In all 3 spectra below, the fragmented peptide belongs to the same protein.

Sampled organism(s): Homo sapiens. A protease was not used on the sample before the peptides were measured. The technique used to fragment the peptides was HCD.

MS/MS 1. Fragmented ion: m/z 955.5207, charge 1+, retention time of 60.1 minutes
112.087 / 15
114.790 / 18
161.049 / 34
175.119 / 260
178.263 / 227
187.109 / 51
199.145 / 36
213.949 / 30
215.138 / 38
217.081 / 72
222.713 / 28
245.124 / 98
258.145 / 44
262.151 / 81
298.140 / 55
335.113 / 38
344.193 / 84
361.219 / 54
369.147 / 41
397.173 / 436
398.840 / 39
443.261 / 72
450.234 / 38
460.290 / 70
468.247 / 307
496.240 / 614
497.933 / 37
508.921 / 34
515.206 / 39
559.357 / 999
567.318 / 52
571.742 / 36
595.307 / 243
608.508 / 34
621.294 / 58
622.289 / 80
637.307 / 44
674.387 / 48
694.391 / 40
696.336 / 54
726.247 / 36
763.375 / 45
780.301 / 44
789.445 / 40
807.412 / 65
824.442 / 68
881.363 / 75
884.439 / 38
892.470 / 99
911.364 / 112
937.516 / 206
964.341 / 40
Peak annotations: 175.119 = y1; 262.151 = y2; 361.219 = y3; 460.290 = y4; 559.357 = y5; 674.387 = y6; 397.173 = b4; 496.240 = b5; 595.307 = b6; 443.261 = y4-NH3; 468.247 = a5; 567.318 = a6; 937.516 = prec-H2O; 187.109 = VS internal; 199.145 = VV internal; 112.087 = Imm-R-NH3
Potential peptides:
#1 [Gln->pyro-Glu]-QVADVVVSR, 0.99

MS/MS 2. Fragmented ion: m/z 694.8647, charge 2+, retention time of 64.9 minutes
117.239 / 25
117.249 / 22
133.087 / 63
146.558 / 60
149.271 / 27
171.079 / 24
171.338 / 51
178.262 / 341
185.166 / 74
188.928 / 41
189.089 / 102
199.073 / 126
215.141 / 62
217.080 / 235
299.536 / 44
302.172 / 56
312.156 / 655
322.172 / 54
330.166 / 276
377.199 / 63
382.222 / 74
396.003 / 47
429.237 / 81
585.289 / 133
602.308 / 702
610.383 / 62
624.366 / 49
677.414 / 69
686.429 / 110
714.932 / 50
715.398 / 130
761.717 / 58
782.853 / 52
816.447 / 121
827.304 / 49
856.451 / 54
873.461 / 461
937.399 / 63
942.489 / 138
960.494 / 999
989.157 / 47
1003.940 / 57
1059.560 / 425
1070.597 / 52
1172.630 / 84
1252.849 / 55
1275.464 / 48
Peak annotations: 377.199 = y3; 602.308 = y5; 715.398 = y6; 816.447 = y7; 873.461 = y8; 960.494 = y9; 1059.560 = y10; 1172.630 = y11; 217.080 = b2; 330.166 = b3; 429.237 = b4; 585.289 = y5-NH3; 856.451 = y8-NH3; 942.489 = y9-H2O; 199.073 = b2-H2O; 312.156 = b3-H2O; 189.089 = a2; 302.172 = a3; 215.141 = TI internal; 382.222 = PQR internal
Potential peptides:
#1 DTIVSGTLPQRMA, 0.99

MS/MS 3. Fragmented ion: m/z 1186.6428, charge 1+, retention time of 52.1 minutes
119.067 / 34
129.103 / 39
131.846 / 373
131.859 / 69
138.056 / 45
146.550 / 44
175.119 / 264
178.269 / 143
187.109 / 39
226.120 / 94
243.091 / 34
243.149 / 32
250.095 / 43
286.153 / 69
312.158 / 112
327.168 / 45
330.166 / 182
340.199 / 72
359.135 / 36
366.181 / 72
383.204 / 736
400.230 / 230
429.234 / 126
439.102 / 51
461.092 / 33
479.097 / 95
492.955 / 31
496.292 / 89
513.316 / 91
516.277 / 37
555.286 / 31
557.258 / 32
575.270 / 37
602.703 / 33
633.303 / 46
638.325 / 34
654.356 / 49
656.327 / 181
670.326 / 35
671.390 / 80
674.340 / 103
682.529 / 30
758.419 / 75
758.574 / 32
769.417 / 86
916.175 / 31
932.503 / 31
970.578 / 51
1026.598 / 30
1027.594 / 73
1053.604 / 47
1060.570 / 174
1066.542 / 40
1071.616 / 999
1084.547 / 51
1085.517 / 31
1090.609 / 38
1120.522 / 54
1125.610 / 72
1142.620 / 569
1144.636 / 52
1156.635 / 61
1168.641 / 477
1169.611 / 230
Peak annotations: 175.119 = y1; 400.230 = y3; 513.316 = y4; 671.390 = y6; 758.419 = y7; 970.578 = y9; 1071.616 = y10; 330.166 = b3; 429.234 = b4; 674.340 = b7; 654.356 = y6-NH3; 1053.604 = y10-H2O; 555.286 = b6-H2O; 656.327 = b7-H2O; 769.417 = b8-H2O; 1168.641 = prec-H2O; 1169.611 = prec-NH3; 187.109 = VS internal; 226.120 = PQ internal
Potential peptides:
#1 DTIVSGTLPQR, 0.99

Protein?
Fatty acid synthase (FASN, P49327).